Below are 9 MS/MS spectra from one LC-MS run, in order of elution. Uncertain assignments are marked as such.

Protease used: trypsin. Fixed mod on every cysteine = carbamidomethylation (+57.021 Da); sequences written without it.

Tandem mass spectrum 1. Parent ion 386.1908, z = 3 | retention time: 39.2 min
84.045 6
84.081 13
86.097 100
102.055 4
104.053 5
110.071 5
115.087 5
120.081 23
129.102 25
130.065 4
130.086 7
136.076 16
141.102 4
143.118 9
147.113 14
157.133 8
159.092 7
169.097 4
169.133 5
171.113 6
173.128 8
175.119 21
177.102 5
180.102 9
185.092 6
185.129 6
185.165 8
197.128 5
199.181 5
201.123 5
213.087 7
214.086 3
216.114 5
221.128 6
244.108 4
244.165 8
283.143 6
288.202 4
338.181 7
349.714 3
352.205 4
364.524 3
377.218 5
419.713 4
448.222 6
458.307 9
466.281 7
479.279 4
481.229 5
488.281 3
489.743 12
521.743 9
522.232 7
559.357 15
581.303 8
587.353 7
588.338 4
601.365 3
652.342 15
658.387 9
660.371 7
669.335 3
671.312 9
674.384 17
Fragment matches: y1+ at 175.119 | y2+ at 338.181 | y3+ at 466.281 | y4+ at 581.303 | y5+ at 652.342 | y6++ at 419.713 | y7++ at 448.222 | y8++ at 521.743 | y8-CH4SO++ at 489.743 | b2-CH4SO+ at 197.128 | parent-CH4SO+++ at 364.524 | immonium K-NH3 at 84.081 | immonium L/I at 86.097 | immonium M at 104.053 | immonium Y at 136.076 | immonium W at 159.092
Top hit: IM[Oxidation]GWADKYR with an M+1 precursor, 0.98
Formula: C52H78N14O14S
Intensity explained: 41%

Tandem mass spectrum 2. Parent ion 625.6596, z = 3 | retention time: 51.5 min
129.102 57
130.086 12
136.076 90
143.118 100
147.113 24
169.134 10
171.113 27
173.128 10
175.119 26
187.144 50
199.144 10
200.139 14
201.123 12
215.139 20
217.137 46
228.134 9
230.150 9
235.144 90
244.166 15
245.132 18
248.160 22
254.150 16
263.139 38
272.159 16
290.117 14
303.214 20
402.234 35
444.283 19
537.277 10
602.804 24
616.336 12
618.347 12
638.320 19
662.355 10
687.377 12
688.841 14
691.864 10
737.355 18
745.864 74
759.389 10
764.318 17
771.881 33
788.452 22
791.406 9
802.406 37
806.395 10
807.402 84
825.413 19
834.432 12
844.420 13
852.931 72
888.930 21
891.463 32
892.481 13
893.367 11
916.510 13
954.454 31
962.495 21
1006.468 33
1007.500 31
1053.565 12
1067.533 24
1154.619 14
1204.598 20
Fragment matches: y1+ at 175.119 | y2+ at 303.214 | y5+ at 662.355 | y6+ at 825.413 | y8+ at 1067.533 | y9+ at 1204.598 | y9++ at 602.804 | y10++ at 638.320 | y11++ at 688.841 | y12++ at 745.864 | y13++ at 802.406 | y14++ at 852.931 | b2+ at 171.113 | b3+ at 272.159 | y6-H2O+ at 807.402 | y12-NH3++ at 737.355 | y14-NH3++ at 844.420 | b3-H2O+ at 254.150 | b8-NH3+ at 791.406 | a2+ at 143.118 | a3+ at 244.166 | internal IT-CO at 187.144 | internal IN-CO at 200.139 | internal IT at 215.139 | internal IN at 228.134 | immonium Y at 136.076
Top hit: GITINTAHVE[Methyl]YETEKR, 0.50

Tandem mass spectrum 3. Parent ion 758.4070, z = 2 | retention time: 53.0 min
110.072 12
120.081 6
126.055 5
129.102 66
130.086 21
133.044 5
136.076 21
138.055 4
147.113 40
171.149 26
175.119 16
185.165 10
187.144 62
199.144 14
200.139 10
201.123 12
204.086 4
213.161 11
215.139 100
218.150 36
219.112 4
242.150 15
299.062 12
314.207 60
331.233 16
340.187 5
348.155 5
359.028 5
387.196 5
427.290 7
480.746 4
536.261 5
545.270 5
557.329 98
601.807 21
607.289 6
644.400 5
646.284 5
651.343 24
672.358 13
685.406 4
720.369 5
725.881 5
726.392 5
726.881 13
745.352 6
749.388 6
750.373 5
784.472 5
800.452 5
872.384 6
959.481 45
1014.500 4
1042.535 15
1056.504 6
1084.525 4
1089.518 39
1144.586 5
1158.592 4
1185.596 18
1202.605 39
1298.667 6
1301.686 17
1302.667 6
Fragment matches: nothing assigned
Top hit: unknown

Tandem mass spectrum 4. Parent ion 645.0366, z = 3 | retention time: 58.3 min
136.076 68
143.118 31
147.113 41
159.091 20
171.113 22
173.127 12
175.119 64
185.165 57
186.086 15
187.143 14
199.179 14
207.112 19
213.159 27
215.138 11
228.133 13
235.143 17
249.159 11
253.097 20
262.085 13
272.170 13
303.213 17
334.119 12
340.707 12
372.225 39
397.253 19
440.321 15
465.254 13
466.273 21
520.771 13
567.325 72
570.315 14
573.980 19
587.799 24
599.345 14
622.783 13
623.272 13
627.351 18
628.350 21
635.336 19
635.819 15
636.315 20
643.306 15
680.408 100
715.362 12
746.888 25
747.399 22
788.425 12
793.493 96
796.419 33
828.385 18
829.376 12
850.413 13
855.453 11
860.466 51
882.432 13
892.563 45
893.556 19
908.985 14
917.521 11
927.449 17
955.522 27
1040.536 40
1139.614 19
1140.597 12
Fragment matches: y1+ at 175.119 | y2+ at 303.213 | y3+ at 466.273 | y4+ at 567.325 | y5+ at 680.408 | y5++ at 340.707 | y6+ at 793.493 | y6++ at 397.253 | y7+ at 892.563 | y13++ at 746.888 | y14++ at 796.419 | y15++ at 860.466 | y15+++ at 573.980 | b2+ at 213.159 | b4+ at 440.321 | b8+ at 855.453 | b10+ at 1040.536 | b10++ at 520.771 | b11+ at 1139.614 | b11++ at 570.315 | a2+ at 185.165 | internal GQ at 186.086 | internal LT-CO at 187.143 | internal LT at 215.138 | internal QV at 228.133 | immonium Y at 136.076
Top hit: VLKVNDGEGQVILTYKR with an M+1 precursor, 0.55; VLKVNDGEGQVLLTYKR with an M+1 precursor, 0.45

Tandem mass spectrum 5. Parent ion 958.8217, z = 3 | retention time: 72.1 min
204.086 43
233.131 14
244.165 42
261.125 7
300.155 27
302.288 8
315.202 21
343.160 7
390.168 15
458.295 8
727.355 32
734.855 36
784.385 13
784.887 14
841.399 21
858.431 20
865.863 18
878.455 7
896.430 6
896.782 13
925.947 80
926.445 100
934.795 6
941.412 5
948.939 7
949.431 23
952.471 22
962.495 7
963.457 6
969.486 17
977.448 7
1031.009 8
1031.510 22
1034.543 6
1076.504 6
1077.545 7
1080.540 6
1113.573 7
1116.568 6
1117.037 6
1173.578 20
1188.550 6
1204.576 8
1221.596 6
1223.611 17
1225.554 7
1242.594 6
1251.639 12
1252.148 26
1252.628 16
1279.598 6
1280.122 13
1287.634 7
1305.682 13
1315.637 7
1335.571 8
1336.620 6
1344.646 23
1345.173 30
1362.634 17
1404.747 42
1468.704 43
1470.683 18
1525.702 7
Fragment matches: y2+ at 244.165 | y3+ at 315.202 | y7+ at 727.355 | y8+ at 841.399 | y9+ at 969.486 | y11+ at 1242.594 | y13+ at 1468.704 | y13++ at 734.855 | y14++ at 784.385 | y17++ at 962.495 | y18++ at 1031.009 | y19++ at 1080.540 | y21++ at 1173.578 | y23++ at 1251.639 | y24+++ at 858.431 | y25++ at 1344.646 | b3+ at 300.155 | b11+ at 1077.545 | b13+ at 1305.682 | b14+ at 1404.747 | b18++ at 952.471 | b24++ at 1279.598 | y11-NH3+ at 1225.554 | b21-NH3++ at 1113.573 | internal DAGV at 343.160 | y14++ iso1 at 784.887 | y18++ iso1 at 1031.510 | y23++ iso1 at 1252.148
Top hit: AIDAGVDAVHKVEVPESWKNPEADAPK with an M+2 precursor, 0.99
Formula: C127H198N34O42
Intensity explained: 48%

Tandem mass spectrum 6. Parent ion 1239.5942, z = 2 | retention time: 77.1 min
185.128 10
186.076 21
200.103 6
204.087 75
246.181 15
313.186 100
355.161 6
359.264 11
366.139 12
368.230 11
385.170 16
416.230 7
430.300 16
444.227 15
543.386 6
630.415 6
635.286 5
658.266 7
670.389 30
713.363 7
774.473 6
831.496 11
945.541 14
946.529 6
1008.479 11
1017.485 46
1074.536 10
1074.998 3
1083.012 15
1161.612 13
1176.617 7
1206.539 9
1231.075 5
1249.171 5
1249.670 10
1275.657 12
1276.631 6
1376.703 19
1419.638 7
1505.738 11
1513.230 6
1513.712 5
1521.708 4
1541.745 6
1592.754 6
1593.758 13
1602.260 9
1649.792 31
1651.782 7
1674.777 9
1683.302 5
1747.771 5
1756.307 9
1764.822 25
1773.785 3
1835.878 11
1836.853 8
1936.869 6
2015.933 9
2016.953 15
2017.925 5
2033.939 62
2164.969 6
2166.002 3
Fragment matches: y2+ at 246.181 | y3+ at 359.264 | y4+ at 430.300 | y5+ at 543.386 | y6+ at 630.415 | y8+ at 774.473 | y9+ at 831.496 | y10+ at 945.541 | y12+ at 1161.612 | y13+ at 1275.657 | y14+ at 1376.703 | y15+ at 1505.738 | y16+ at 1592.754 | y17+ at 1649.792 | y18+ at 1764.822 | y19+ at 1835.878 | y21+ at 2033.939 | y21++ at 1017.485 | y22+ at 2164.969 | y22++ at 1083.012 | b2+ at 185.128 | b3+ at 313.186 | b4+ at 444.227 | b7+ at 713.363 | y18-NH3+ at 1747.771 | y21-H2O+ at 2015.933 | y21-NH3+ at 2016.953 | y21-H2O++ at 1008.479 | a4+ at 416.230 | internal AQ at 200.103 | internal PTAD at 385.170 | y16+ iso1 at 1593.758
Top hit: IAQMPTADGSETNSENGGSSLAIVK with an M+1 precursor, 0.99
Formula: C101H169N29O41S
Intensity explained: 63%

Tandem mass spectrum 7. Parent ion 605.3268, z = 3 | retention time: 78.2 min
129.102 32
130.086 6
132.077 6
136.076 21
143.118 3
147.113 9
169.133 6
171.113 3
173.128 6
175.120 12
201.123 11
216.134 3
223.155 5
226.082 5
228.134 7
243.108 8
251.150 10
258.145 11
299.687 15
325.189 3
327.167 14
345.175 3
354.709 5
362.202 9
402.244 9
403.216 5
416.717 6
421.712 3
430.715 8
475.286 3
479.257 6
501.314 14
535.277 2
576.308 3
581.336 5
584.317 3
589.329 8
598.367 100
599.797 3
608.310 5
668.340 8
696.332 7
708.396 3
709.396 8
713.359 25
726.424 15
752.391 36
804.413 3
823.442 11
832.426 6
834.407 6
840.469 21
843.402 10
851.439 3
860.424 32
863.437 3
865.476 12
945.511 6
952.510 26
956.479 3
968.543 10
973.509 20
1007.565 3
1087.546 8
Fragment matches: y1+ at 175.120 | y3+ at 402.244 | y4+ at 501.314 | y5+ at 598.367 | y5++ at 299.687 | y6+ at 726.424 | y7+ at 840.469 | b5+ at 584.317 | b6+ at 713.359 | b7+ at 860.424 | b7++ at 430.715 | b8+ at 973.509 | b9+ at 1087.546 | b10++ at 608.310 | y5-NH3+ at 581.336 | y6-NH3+ at 709.396 | y7-NH3+ at 823.442 | b6-NH3+ at 696.332 | b7-NH3+ at 843.402 | b7-H2O++ at 421.712 | b8-NH3+ at 956.479 | b9-H2O++ at 535.277 | b10-NH3++ at 599.797 | a7+ at 832.426 | a8+ at 945.511 | internal LN at 228.134 | internal NQ at 243.108 | internal QPV at 325.189
Top hit: QGRLEEFLNQPVQVR with an M+1 precursor, 0.99
Formula: C79H129N25O24
Intensity explained: 54%

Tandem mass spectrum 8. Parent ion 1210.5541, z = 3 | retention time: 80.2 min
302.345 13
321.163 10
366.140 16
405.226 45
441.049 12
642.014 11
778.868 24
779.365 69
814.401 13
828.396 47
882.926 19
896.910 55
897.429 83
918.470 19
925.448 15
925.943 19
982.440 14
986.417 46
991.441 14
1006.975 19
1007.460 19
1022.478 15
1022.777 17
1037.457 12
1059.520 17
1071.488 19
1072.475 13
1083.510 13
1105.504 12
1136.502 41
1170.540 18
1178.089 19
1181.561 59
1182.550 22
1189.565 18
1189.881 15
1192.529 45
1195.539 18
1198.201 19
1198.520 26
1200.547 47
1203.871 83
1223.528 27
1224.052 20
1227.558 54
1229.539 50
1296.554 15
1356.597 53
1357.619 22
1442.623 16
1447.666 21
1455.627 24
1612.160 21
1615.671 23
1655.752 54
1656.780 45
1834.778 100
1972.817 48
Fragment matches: y3+ at 405.226 | y9+ at 1083.510 | y10+ at 1170.540 | y11+ at 1227.558 | y12+ at 1356.597 | y16+ at 1834.778 | y17++ at 986.417 | y21++ at 1223.528 | b10+ at 1181.561 | b13++ at 778.868 | b14++ at 828.396 | b16++ at 925.448 | b17++ at 1006.975 | b18++ at 1071.488 | b20++ at 1200.547 | parent-NH3+++ at 1203.871 | b13++ iso1 at 779.365 | b16++ iso1 at 925.943
Top hit: GLIYDRPNHDNFNVHGYEEEGSTTTPYDMVR with an M+3 precursor, 0.85
Formula: C157H228N44O54S
Intensity explained: 44%

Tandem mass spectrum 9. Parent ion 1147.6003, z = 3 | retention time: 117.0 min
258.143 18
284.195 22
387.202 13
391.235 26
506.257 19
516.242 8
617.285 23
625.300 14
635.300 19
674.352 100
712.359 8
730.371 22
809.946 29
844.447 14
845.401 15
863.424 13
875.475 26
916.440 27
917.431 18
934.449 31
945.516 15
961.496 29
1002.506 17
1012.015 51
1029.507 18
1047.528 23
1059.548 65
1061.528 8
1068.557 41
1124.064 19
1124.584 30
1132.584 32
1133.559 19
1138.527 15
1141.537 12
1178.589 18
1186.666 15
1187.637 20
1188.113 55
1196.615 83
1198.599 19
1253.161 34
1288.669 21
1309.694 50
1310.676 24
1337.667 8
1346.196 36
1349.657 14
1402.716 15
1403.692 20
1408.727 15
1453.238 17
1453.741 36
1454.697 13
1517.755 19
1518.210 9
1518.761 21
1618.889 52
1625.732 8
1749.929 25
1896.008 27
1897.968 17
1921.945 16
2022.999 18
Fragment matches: y3+ at 391.235 | y4+ at 506.257 | y6+ at 674.352 | y8+ at 844.447 | y9+ at 945.516 | y10+ at 1002.506 | y11+ at 1059.548 | y12+ at 1196.615 | y13+ at 1309.694 | y14+ at 1408.727 | y16+ at 1618.889 | y16++ at 809.946 | y17+ at 1749.929 | y17++ at 875.475 | y19+ at 1921.945 | y19++ at 961.496 | y20+ at 2022.999 | y20++ at 1012.015 | y21++ at 1068.557 | y22++ at 1132.584 | y24++ at 1253.161 | y25++ at 1288.669 | y26++ at 1346.196 | b3+ at 258.143 | b6+ at 635.300 | b8+ at 863.424 | b9+ at 934.449 | b10+ at 1047.528 | y12-H2O+ at 1178.589 | y23-H2O++ at 1187.637 | y23-NH3++ at 1188.113 | y26-NH3++ at 1337.667 | b4-H2O+ at 387.202 | b5-H2O+ at 516.242 | b6-H2O+ at 617.285 | b7-H2O+ at 730.371 | b8-H2O+ at 845.401 | b9-H2O+ at 916.440 | b10-H2O+ at 1029.507
Top hit: GLSFETLDAIQKLTGDMPLVLHGGTGIPADMIK with an M+2 precursor, 0.95
Formula: C153H252N38O47S2
Intensity explained: 72%